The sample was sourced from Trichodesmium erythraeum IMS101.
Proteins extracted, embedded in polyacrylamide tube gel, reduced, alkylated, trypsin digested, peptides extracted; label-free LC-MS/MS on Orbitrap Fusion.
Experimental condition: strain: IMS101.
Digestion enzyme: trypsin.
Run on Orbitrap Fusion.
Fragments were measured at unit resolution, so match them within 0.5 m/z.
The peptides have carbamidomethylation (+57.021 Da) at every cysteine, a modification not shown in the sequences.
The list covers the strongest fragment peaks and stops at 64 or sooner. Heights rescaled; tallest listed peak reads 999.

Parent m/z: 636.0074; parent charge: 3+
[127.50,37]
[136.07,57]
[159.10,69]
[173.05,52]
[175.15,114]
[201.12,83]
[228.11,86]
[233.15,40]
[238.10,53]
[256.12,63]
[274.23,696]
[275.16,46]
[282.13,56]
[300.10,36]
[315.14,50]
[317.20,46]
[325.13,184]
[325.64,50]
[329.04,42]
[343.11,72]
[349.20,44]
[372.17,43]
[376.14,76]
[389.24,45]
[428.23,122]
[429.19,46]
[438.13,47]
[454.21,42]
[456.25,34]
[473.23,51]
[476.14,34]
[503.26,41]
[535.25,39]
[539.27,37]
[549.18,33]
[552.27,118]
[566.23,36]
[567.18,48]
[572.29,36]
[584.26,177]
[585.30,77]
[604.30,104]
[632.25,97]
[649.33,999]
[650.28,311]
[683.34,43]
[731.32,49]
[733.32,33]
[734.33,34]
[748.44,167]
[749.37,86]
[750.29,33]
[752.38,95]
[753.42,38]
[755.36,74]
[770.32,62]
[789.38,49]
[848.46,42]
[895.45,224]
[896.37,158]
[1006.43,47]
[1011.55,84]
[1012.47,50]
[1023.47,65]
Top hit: ISVQPSASLQFVPYDVR
Estimated confidence: 0.99
Modifications: none
Mass error: +0.4 ppm
Share of listed intensity explained: 70%
Bond coverage: 13 of 16
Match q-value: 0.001
From protein: 5-methyltetrahydropteroyltriglutamate--homocysteine methyltransferase (metE, Q117R7)
Protein's organism: Trichodesmium erythraeum
Annotated peaks: imm Y at 136.07; a2 at 173.05; y1 at 175.15; b2 at 201.12; y2 at 274.23; b3 at 300.10; y5 2+ at 325.13; y3-NH3 at 372.17; y3 at 389.24; b4 at 428.23; b4 isotope at 429.19; y4-NH3 at 535.25; y4 at 552.27; a6 at 584.26; y5-NH3 at 632.25; y5 at 649.33; y5 isotope at 650.28; b7 at 683.34; y6 at 748.44; y6 isotope at 749.37; b8-H2O at 752.38; b8-H2O isotope at 753.42; b8 at 770.32; y7 at 895.45; y7 isotope at 896.37; b10 at 1011.55; b10 isotope at 1012.47; y8 at 1023.47